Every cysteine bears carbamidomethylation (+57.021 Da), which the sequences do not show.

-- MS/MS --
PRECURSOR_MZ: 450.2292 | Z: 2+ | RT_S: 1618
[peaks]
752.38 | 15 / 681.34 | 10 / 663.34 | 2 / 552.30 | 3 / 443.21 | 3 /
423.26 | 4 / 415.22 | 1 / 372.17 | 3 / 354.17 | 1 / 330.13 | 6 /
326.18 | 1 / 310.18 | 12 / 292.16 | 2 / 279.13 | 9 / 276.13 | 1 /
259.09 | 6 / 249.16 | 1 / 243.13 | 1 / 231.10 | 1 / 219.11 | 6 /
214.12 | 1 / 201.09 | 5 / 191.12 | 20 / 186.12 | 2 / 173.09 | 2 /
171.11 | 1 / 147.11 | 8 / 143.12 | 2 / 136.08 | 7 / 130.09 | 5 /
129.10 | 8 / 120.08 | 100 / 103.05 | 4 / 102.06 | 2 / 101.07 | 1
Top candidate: FAEELYK
Confidence in the match: near certain, 99%
Mods: none
Molecular formula: C43H62N8O13
Calculated monoisotopic mass: 898.4436 Da
Precursor mass error: +0.2 ppm
Intensity explained: 90%
Cleavages seen: 6 of 6
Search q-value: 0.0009
Order not fixed by the main ion series: none
Fragment ions: imm E = 102.06 | imm F = 120.08 | y1-H2O = 129.10 | y1-NH3 = 130.09 | imm Y = 136.08 | y1 = 147.11 | AE-CO internal = 173.09 | a2 = 191.12 | AE internal = 201.09 | b2 = 219.11 | EE-CO internal = 231.10 | EL internal = 243.13 | EE internal = 259.09 | y2-H2O = 292.16 | y2 = 310.18 | AEE internal = 330.13 | EEL-H2O internal = 354.17 | EEL internal = 372.17 | y3 = 423.26 | AEEL internal = 443.21 | y4 = 552.30 | y5-H2O = 663.34 | y5 = 681.34 | y6 = 752.38

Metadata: The peptides come from proteins digested with trypsin. Which instrument and fragmentation? Q Exactive HF and HCD.